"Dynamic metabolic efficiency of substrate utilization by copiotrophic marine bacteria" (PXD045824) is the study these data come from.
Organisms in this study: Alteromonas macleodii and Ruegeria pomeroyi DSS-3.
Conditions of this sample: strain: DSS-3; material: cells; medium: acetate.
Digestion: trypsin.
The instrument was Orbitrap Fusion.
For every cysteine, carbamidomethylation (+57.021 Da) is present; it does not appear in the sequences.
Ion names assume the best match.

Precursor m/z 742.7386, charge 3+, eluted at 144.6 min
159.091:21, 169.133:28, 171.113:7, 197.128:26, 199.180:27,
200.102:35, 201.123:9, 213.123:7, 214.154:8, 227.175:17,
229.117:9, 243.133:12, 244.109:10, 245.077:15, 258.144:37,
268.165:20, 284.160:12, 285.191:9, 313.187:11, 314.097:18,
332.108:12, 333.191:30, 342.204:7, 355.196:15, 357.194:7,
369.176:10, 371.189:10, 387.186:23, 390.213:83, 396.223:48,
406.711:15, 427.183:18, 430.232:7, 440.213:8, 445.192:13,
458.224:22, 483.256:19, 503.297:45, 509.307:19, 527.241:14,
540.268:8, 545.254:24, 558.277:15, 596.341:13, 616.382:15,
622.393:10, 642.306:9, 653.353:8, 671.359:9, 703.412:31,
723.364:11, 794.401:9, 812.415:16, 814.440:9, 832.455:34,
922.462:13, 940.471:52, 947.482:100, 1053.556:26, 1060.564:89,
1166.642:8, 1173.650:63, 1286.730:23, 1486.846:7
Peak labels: 159.091 immonium W, 169.133 internal-PV-28, 171.113 internal-GL, 197.128 internal-PV, 199.180 internal-IL-28, 200.102 internal-AQ, 201.123 internal-SL, 227.175 internal-IL, 229.117 internal-ID, 243.133 internal-LE, 244.109 internal-GW, 245.077 internal-DE, 258.144 b3, 268.165 internal-PVA, 284.160 internal-SPV, 313.187 internal-AQI, 314.097 internal-DES-18, 332.108 internal-DES, 333.191 y2, 342.204 internal-LID, 355.196 internal-ASPV, 357.194 internal-LGW, 369.176 b4-18, 371.189 internal-GLEA, 387.186 b4, 390.213 y3, 396.223 internal-PVAQ, 440.213 b5-18, 445.192 internal-IDES, 458.224 b5, 503.297 y4, 509.307 internal-PVAQI, 527.241 b6-18, 545.254 b6, 616.382 y5, 622.393 internal-PVAQIL, 642.306 b7, 703.412 y6, 723.364 b8-18, 794.401 b9-18, 812.415 b9, 814.440 y7-18, 832.455 y7, 922.462 b10-18, 940.471 b10, 947.482 y8, 1053.556 b11, 1060.564 y9, 1166.642 b12, 1173.650 y10, 1286.730 y11
Candidate: SGLEASPVAQILIDESLLGWK
Chance of being right: 99%
Alternatives: none found
Theoretical neutral mass: 2225.1943 Da
Precursor mass error: -0.2 ppm
Matched intensity: 90%
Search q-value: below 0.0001